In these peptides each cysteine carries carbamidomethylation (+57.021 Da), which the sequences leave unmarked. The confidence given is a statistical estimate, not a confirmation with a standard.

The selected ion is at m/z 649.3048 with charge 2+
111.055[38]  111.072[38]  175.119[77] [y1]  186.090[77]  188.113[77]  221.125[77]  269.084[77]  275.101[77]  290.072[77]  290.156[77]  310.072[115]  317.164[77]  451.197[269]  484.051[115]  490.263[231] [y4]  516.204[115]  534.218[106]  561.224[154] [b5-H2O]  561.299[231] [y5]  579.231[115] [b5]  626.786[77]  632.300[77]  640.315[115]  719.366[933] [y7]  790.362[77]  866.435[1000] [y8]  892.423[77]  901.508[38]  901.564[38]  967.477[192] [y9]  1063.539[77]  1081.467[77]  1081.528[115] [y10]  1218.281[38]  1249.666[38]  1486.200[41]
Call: DTNTFASASLDR
Match confidence: 99%
Formula: C53H84N16O22 | Calculated monoisotopic mass: 1296.5946 Da | Precursor error: +0.3 ppm | Share of listed intensity explained: 58% | Cleavages seen: 7 of 11 | Measured neutral mass: 1296.595 Da

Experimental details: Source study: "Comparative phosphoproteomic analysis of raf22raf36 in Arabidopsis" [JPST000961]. Sample source (organism): Arabidopsis thaliana. Digested with trypsin. MS/MS acquired on TripleTOF 5600.